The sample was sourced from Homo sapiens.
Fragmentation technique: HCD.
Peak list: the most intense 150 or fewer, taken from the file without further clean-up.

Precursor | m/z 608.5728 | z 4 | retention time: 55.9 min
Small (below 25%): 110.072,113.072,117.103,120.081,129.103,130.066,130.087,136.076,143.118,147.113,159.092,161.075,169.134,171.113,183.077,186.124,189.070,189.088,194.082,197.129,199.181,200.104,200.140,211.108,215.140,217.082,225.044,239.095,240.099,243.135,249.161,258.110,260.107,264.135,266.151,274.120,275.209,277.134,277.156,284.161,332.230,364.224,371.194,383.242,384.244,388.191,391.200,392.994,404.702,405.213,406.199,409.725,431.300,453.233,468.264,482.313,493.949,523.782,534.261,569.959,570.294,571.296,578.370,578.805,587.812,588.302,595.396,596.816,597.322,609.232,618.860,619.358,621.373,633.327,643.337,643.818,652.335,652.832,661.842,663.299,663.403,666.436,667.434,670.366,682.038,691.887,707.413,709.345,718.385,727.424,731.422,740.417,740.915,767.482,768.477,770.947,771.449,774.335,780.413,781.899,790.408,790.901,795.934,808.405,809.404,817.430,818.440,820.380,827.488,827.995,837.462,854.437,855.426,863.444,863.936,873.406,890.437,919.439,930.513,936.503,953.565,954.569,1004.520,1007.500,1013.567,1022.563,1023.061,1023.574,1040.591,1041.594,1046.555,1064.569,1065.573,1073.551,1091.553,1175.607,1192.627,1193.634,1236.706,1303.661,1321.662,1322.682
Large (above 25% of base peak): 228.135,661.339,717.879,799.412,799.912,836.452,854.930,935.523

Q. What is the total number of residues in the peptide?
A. The peptide is 20 residues long.

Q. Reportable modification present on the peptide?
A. Nope.

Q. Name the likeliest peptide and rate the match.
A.
1. HVLEKVQYLEQEVEEFVGKK | probable, 90%

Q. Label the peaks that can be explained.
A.
| m/z | ion |
|---|---|
| 110.072 | Imm-H |
| 120.081 | Imm-F |
| 129.103 | y1-H2O |
| 130.087 | y1-NH3 |
| 136.076 | Imm-Y |
| 147.113 | y1 |
| 186.124 | internal GK |
| 200.140 | internal VQ-CO |
| 215.140 | internal LE-CO |
| 228.135 | internal VQ |
| 240.099 | internal EQ-H2O |
| 243.135 | internal LE |
| 249.161 | internal YL-CO |
| 258.110 | internal EQ |
| 275.209 | y2 |
| 277.156 | internal YL |
| 332.230 | y3 |
| 371.194 | internal LEQ |
| 388.191 | internal YLE-H2O |
| 391.200 | internal VQY |
| 405.213 | internal QYL |
| 406.199 | internal YLE |
| 409.725 | y7-H2O++ |
| 431.300 | y4 |
| 468.264 | y8++ |
| 523.782 | y9-H2O++ |
| 534.261 | internal QYLE |
| 578.370 | y5 |
| 587.812 | y10-H2O++ |
| 588.302 | y10-NH3++ |
| 596.816 | y10++ |
| 597.322 | y10++ M+1 |
| 652.335 | y11-H2O++ |
| 652.832 | y11-H2O++ M+1 |
| 661.339 | y11++ |
| 661.842 | y11++ M+1 |
| 707.413 | y6 |
| 717.879 | y12++ |
| 718.385 | y12++ M+1 |
| 790.408 | y13-H2O++ |
| 790.901 | y13-NH3++ |
| 799.412 | y13++ |
| 799.912 | y13++ M+1 |
| 836.452 | y7 |
| 837.462 | y7 M+1 |
| 854.437 | b14-NH3++ |
| 854.930 | y14-NH3++ |
| 855.426 | y14-NH3++ M+1 |
| 863.444 | y14++ |
| 935.523 | y8 |
| 1046.555 | y9-H2O |
| 1064.569 | y9 |
| 1065.573 | y9 M+1 |
| 1175.607 | y10-NH3 |
| 1192.627 | y10 |
| 1193.634 | y10 M+1 |
| 1303.661 | y11-H2O |
| 1321.662 | y11 |

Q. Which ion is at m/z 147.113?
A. The identity of the m/z 147.113 peak is y1: the last residue (K), charge 1+.

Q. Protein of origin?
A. BAG family molecular chaperone regulator 4 (BAG4, O95429), residues 385 to 404.

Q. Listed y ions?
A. y1, y2, y3, y4, y5, y6, y7, y8, y9, y10, y11, y12, y13 and y14.

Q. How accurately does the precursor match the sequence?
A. Referenced to the computed m/z of 608.5771, the error is -7.1 ppm.